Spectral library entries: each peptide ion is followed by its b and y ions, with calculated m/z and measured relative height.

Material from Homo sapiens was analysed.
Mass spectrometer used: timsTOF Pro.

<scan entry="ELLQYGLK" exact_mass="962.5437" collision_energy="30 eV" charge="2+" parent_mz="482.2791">
<mz>260.1969 317.2183 480.2816 608.3402 721.4243 834.5084</mz>
<intensity>37 63 100 39 46 28</intensity>
<annotation>"y2" "y3" "y4" "y5" "y6" "y7"</annotation>
</scan>

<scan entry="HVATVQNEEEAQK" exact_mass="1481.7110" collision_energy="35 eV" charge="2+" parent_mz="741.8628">
<mz>508.2878 636.3464 733.3363 879.4319 975.4378 1074.5062 1246.5909</mz>
<intensity>100 76 63 35 7 43 56</intensity>
<annotation>"b5" "b6" "y6" "b8" "y8" "y9" "y11"</annotation>
</scan>

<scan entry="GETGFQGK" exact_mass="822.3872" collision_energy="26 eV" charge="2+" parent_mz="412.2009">
<mz>204.1343 332.1928 479.2613 536.2827 620.2675 637.3304</mz>
<intensity>53 47 89 100 91 93</intensity>
<annotation>"y2" "y3" "y4" "y5" "b6" "y6"</annotation>
</scan>

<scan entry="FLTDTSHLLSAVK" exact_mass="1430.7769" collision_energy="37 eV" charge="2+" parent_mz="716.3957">
<mz>246.1812 261.1598 404.2504 517.3344 578.2820 630.4185 665.3141 767.4774 802.3730 854.5094 915.4570 955.5571 1028.5411 1070.5841 1115.5731 1171.6317 1186.6102 1284.7158 1285.6787</mz>
<intensity>80 53 100 32 57 60 32 46 53 41 66 49 45 23 38 43 39 14 25</intensity>
<annotation>"y2" "b2" "y4" "y5" "b5" "y6" "b6" "y7" "b7" "y8" "b8" "y9" "b9" "y10" "b10" "y11" "b11" "y12" "b12"</annotation>
</scan>

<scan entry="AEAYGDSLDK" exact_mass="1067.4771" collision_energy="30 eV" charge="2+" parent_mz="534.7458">
<mz>577.2828 797.3676 807.3519 868.4047 997.4473</mz>
<intensity>15 100 80 72 93</intensity>
<annotation>"y5" "y7" "b8" "y8" "y9"</annotation>
</scan>

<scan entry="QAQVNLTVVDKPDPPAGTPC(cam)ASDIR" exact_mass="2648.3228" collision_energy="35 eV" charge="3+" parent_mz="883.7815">
<mz>427.2299 460.2188 488.7295 541.2729 621.3008 654.3569 704.8752 727.3406 755.4046 818.3825 848.9016 854.4730 898.4358 919.4302 998.4938 1047.4888 1055.0359 1112.0574 1144.5415 1161.5916 1181.5708 1241.5942 1408.7430</mz>
<intensity>47 76 86 59 100 57 40 56 41 52 36 34 46 44 41 5 42 67 12 35 54 26 12</intensity>
<annotation>"b4" "y8^2" "y9^2" "b5" "y12^2" "b6" "b13^2" "y14^2" "b7" "y7" "y16^2" "b8" "y17^2" "y8" "y19^2" "y10" "y20^2" "y21^2" "y11" "y22^2" "b23^2" "y12" "b13"</annotation>
</scan>